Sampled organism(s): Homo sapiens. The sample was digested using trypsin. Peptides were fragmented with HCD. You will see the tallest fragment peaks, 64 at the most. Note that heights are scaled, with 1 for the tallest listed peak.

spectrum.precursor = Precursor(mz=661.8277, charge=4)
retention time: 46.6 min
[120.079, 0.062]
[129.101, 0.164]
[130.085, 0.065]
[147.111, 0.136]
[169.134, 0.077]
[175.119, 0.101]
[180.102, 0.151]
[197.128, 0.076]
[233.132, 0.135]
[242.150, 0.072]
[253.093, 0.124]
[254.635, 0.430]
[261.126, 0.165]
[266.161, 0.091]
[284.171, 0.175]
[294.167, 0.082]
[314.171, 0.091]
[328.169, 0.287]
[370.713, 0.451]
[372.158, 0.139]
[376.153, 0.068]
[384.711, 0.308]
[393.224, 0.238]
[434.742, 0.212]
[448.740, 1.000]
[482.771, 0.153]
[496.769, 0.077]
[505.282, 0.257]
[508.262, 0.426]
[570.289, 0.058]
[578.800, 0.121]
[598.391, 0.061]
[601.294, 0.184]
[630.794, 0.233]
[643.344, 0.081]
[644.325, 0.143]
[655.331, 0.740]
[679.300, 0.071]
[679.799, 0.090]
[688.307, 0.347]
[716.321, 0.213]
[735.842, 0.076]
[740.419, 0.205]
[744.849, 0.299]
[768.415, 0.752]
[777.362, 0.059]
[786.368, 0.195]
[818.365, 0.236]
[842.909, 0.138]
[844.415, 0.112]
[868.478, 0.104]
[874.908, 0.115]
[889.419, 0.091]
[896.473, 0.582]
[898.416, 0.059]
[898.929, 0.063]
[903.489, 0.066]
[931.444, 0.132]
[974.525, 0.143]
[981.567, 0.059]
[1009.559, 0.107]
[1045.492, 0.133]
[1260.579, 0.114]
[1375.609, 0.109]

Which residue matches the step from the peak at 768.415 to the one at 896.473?
Spacing 128.058 -> glutamine (Q), residue mass 128.059.

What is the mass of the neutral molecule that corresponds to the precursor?
The expression (m/z − 1.00728) × 4 evaluates to 2643.282 Da.

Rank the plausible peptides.
HRVDFLQLM(ox)IDSQNSKDSETHK (high, 99%)

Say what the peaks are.
120.079 (imm. F); 129.101 (y1-H2O); 130.085 (y1-NH3); 147.111 (y1); 233.132 (internal-LM(ox)-CO); 242.150 (internal-LQ); 254.635 (b4++); 261.126 (internal-LM(ox)); 266.161 (y2-H2O); 284.171 (y2); 294.167 (b2); 328.169 (b5++); 376.153 (internal-M(ox)ID); 384.711 (b6++); 448.740 (b7++); 496.769 (b8-NH3++); 505.282 (b8++); 508.262 (b4); 570.289 (b9-NH3++); 578.800 (b9++); 601.294 (y5); 630.794 (y11++); 655.331 (b5); 679.300 (y12-H2O++); 679.799 (y12-NH3++); 688.307 (y12++); 716.321 (y6); 735.842 (y13-H2O++); 740.419 (a6); 744.849 (y13++); 768.415 (b6); 786.368 (y14-CH4SO++); 818.365 (y14++); 842.909 (y15-CH4SO++); 844.415 (y7); 868.478 (a7); 874.908 (y15++); 896.473 (b7); 931.444 (y8); 981.567 (a8); 1009.559 (b8); 1045.492 (y9); 1260.579 (y11); 1375.609 (y12)

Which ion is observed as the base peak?
That's b7++ at m/z 448.740, in other words the first 7 residues (HRVDFLQ), charge 2+.

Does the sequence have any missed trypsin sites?
Cleavage did not occur after R2 and K16; the total is 2.

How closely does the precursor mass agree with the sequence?
By calculation the m/z is 661.8251, which means an error of +4.0 ppm.

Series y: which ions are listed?
y1, y2, y5, y6, y7, y8, y9, y11, y12, y13, y14 and y15.